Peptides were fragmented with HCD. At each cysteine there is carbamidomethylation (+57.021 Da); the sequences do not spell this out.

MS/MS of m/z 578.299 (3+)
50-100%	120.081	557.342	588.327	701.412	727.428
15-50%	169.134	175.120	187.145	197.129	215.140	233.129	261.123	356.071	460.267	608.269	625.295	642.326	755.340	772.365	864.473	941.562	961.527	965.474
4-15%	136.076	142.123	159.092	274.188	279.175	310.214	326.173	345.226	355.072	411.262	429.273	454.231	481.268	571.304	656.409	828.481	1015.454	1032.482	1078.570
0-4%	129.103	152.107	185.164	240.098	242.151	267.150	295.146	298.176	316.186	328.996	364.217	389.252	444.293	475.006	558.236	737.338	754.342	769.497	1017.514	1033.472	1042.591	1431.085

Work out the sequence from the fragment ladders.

The neutral mass is 1731.875 Da for the 3+ precursor at m/z 578.299.

For the y series, read from the C-terminus and start from water plus a proton (19.018):
y1 175.120: +156.102 = R
y2 274.188: +99.068 = V
y3 460.267: +186.079 = W
y4 588.327: +128.060 = Q
y5 701.412: +113.085 = L/I
y6 864.473: +163.061 = Y
y7 961.527: +97.054 = P
Going from the last y ion to the whole peptide (MH+): 771.36 = unidentified residues

b-ion series, N-terminus onward, starting at 1.007 (a proton):
b2 197.129: +196.122 = a gap, perhaps P + V
b3 326.173: +129.044 = E
b4 454.231: +128.058 = Q
b6 625.295: +171.064 = a gap, perhaps G + N
b7 772.365: +147.070 = F
b9 1032.482: +260.117 = a gap, perhaps L/I + M(+15.99), or P + Y

From these steps alone: [196.122 Da]EQ[171.064 Da]FPYLQWVR. Read L as L or I.

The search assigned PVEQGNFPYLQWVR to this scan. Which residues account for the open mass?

- PV: calculated 196.121, observed 196.122
- GN: calculated 171.064, observed 171.064
Whole peptide: calculated 1731.873 Da, measured 1731.875.

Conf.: firm
Ions assigned:
ion	m/z
y1	175.120
y2	274.188
y3	460.267
y4	588.327
y5	701.412
y6	864.473
y7	961.527
y7 2+	481.268
b2	197.129
b3	326.173
b4	454.231
b6	625.295
b7	772.365
b9	1032.482
y4-NH3	571.304
b6-NH3	608.269
b7-NH3	755.340
b9-NH3	1015.454
a2	169.134
a3	298.176
internal PY-CO	233.129
internal LQ	242.151
internal PY	261.123
imm F	120.081
imm Y	136.076
imm W	159.092